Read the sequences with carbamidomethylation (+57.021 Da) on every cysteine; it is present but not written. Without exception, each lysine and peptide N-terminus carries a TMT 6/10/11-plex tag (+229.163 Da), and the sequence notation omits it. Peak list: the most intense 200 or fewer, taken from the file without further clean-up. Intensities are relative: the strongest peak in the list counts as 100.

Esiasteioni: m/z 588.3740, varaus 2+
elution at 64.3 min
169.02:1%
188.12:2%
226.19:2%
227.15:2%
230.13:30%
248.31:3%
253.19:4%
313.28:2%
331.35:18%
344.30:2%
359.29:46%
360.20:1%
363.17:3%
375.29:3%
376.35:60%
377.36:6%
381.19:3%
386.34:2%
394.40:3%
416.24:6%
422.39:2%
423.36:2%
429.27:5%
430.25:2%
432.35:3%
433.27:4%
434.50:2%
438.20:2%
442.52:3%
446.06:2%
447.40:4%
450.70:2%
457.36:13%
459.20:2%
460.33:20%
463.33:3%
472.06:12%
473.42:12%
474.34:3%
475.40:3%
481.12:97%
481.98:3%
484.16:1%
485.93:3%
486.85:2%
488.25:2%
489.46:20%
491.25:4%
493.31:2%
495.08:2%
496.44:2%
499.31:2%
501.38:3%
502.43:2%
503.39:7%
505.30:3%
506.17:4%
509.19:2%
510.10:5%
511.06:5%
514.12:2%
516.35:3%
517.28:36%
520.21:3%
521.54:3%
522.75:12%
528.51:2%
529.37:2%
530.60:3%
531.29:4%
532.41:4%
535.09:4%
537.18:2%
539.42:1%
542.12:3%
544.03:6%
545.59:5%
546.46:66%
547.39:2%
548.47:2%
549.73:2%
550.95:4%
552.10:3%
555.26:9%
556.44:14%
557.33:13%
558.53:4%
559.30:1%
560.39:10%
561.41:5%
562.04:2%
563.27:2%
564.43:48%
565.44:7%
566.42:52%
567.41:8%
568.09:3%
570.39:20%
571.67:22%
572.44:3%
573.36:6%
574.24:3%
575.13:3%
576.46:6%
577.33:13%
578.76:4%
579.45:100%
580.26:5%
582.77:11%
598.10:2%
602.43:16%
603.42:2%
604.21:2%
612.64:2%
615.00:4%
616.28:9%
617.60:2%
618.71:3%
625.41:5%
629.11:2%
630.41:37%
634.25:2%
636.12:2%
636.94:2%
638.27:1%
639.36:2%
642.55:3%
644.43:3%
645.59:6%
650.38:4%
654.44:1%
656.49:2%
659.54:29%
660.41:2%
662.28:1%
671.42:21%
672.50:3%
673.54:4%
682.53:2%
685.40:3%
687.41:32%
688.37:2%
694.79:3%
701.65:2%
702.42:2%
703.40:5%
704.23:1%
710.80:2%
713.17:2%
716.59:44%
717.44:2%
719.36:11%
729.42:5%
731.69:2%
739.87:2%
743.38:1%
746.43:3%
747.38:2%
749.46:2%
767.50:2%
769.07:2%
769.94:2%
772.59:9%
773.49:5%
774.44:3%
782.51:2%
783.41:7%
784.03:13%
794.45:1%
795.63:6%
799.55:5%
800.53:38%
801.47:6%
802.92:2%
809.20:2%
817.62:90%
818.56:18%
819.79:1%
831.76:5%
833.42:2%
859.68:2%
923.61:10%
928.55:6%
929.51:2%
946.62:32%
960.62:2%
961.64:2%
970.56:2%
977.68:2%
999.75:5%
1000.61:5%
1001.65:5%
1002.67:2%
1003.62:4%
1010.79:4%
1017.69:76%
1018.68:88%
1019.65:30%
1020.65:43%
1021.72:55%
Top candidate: ETGLGLK
Conf.: near certain, 99%
Elemental formula: C47[13C]8H96N10[15N]2O15
Theoretical neutral mass: 1174.7327 Da
Precursor error: +0.6 ppm
Explained intensity: 37%
Bonds covered: 6 of 6
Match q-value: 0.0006
Protein match: Syntaxin-binding protein 4 (STXBP4, Q6ZWJ1)
Taxon: Homo sapiens
Residues the ladder does not order: none
Peaks accounted for: 579.45 prec-H2O++, 817.62 y6, 546.46 y3, 376.35 y1, 359.29 b1, 716.59 y5, 800.53 b6, 630.41 b4, 517.28 b3, 687.41 b5, 659.54 y4, 489.46 y2, 460.33 b2, 818.56 y6 isotope, 331.35 a1, 602.43 a4, 772.59 a6, 377.36 y1 isotope, 801.47 b6 isotope, 799.55 y6-H2O, 642.55 y4-NH3, 432.35 a2, 782.51 b6-H2O, 660.41 y4 isotope, 717.44 y5 isotope, 688.37 b5 isotope, 547.39 y3 isotope, 360.20 b1 isotope

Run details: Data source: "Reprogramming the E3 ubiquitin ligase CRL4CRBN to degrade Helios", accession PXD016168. Species of origin: Homo sapiens. Sample details: run type: fraction series; strain: Jurkat; material: cells; health: T-cell acute lymphoblastic leukemia cell line; time: 4 hours; tmt channels: vehicle (DMSO) x3, ALV1 1 µM, ALV2 1 µM; fraction: 13. The digestion used trypsin. Data were collected with CID fragmentation on Orbitrap Fusion Lumos. Fragments were measured at unit resolution, so match them within 0.5 m/z.